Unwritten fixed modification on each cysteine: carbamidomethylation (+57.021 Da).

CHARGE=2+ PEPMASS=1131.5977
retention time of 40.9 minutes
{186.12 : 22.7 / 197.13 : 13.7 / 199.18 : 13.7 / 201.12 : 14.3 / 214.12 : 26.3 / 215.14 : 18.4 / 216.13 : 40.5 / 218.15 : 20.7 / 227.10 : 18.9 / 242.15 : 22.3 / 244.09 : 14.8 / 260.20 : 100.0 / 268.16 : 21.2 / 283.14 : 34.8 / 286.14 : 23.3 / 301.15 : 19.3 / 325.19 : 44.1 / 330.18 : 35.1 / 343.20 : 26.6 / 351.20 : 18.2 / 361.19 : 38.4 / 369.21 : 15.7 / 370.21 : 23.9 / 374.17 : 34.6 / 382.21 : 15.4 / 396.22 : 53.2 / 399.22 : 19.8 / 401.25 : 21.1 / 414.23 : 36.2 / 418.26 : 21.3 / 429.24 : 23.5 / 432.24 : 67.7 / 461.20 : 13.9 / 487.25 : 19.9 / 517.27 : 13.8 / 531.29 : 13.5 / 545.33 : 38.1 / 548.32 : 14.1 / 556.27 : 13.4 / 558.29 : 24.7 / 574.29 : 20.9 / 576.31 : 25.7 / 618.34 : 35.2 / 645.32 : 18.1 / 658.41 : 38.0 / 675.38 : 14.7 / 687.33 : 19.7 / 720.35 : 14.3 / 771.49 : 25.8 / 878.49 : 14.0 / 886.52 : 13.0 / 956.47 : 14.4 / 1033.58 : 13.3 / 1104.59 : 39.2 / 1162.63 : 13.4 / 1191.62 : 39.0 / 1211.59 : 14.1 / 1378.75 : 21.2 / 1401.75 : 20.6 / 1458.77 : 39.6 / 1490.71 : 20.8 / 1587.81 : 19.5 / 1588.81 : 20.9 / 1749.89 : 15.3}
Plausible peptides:
1. SKNVFVEGPISPEFIAESIAK, probability 99%
Modified residues: none | Elemental formula: C104H164N24O32 | Calculated mass: 2261.1943 Da | Intensity explained: 41% | Protein match: Molybdopterin synthase catalytic subunit (Fjoh_4638, A5FAY7) | Position in protein: 2-22 | Organism: Flavobacterium johnsoniae
Peak identities: y2-17 = 201.12 | b2 = 216.13 | y2 = 218.15 | internal-GPI = 268.16 | internal-VEG = 286.14 | b3 = 330.18 | internal-NVF = 361.19 | internal-PEF = 374.17 | a4 = 401.25 | y4 = 418.26 | b4 = 429.24 | internal-SPEF = 461.20 | internal-PEFI = 487.25 | a5 = 548.32 | internal-PEFIA = 558.29 | b5 = 576.31 | y6 = 618.34 | b6 = 675.38 | internal-PEFIAE = 687.33 | y8 = 878.49 | y10 = 1104.59 | y11 = 1191.62 | y13 = 1401.75 | y14 = 1458.77 | y15 = 1587.81 | y15 M+1 = 1588.81

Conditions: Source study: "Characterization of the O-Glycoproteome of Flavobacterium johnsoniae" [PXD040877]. The material is from Flavobacterium johnsoniae UW101. Experimental condition: strain: UW101; material: soluble fraction; extract: SDS-PAGE gel bands, trypsin digest. Digestion of the proteins employed trypsin. Tandem mass spectra were obtained on Orbitrap Fusion Lumos.